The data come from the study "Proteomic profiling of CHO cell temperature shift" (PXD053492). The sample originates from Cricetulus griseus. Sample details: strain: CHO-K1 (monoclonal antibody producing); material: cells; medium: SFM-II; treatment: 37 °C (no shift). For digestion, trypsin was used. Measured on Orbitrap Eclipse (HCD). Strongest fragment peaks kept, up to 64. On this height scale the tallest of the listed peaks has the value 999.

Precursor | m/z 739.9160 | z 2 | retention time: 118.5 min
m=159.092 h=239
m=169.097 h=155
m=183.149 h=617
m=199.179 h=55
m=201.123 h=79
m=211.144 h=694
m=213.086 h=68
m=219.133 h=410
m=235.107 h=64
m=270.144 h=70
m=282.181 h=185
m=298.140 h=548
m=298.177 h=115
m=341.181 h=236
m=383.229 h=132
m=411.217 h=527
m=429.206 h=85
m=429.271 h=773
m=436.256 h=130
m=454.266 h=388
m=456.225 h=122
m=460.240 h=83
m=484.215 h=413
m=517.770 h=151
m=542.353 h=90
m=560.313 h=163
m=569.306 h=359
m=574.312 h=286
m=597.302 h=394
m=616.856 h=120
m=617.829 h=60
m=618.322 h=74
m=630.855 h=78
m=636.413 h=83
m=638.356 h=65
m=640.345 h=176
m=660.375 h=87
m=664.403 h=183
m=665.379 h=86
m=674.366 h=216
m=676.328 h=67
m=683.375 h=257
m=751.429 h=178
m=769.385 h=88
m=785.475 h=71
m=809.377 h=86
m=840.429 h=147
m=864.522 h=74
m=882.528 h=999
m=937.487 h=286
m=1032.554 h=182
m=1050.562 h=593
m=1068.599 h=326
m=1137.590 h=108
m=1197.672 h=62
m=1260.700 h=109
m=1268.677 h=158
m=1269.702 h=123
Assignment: LPAEWPDKLPLSL, probability 0.99
Modifications: none
Mass error: -0.4 ppm
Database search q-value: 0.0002
Neutral mass: 1477.817 Da
Marked peaks:
159.092 imm W
169.097 int. PA
183.149 a2
201.123 y2-18
211.144 b2
213.086 int. PD
219.133 y2
282.181 b3
298.140 int. PAE
298.177 int. PLS
341.181 int. PDK
383.229 a4
411.217 b4
429.271 y4
454.266 int. PDKL
460.240 b8-18(2+)
484.215 int. PAEW
542.353 y5
569.306 a5
574.312 b10(2+)
597.302 b5
630.855 b11(2+)
664.403 int. PDKLPL
674.366 b12(2+)
683.375 y12(2+)
785.475 y7
809.377 b7
864.522 y8-18
882.528 y8
937.487 b8
1032.554 b9-18
1050.562 b9
1068.599 y9
1260.700 b11
1268.677 y11